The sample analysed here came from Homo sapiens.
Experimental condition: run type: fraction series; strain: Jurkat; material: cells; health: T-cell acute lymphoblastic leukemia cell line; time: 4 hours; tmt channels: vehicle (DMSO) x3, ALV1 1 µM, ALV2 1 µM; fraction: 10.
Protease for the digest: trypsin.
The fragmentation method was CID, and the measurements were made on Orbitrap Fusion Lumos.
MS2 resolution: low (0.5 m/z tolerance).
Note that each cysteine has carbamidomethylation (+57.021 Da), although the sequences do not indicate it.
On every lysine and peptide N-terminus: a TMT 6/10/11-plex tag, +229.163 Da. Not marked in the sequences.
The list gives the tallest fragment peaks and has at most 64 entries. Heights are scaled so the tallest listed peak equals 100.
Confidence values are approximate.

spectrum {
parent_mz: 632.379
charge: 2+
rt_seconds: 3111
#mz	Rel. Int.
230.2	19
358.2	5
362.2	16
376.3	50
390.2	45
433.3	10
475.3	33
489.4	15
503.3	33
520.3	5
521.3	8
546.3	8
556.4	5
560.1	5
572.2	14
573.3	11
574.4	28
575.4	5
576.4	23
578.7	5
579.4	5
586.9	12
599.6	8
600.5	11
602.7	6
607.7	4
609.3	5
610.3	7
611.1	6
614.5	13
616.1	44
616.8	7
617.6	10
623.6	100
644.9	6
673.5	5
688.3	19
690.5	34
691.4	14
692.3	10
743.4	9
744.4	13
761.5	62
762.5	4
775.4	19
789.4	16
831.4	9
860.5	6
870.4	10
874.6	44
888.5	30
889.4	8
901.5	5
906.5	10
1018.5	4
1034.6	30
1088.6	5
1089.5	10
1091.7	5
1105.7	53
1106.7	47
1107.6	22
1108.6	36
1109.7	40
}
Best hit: CIANSLK
Estimated confidence: secure
Other contenders: nothing close
Modifications: only the fixed ones; Formula: C49[13C]8H100N12[15N]2O15S; Calculated monoisotopic mass: 1262.7422 Da; Intensity explained: 55%; Cleavages seen: 6 of 6; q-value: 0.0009; From protein: Nuclear pore complex protein Nup205 (NUP205, Q92621); Position in protein: 141-147; Order taken from the database: none
Assigned peaks: 623.6 (p-H2O^2), 761.5 (y5), 376.3 (y1), 390.2 (b1), 874.6 (y6), 690.5 (y4), 503.3 (b2), 475.3 (a2), 888.5 (b6), 574.4 (b3), 576.4 (y3), 775.4 (b5), 688.3 (b4), 362.2 (a1), 489.4 (y2), 691.4 (y4 M+1), 744.4 (y5-NH3), 870.4 (b6-H2O), 743.4 (y5-H2O), 546.3 (a3), 889.4 (b6 M+1), 860.5 (a6), 575.4 (b3 M+1), 556.4 (b3-H2O), 358.2 (y1-H2O), 673.5 (y4-NH3), 762.5 (y5 M+1)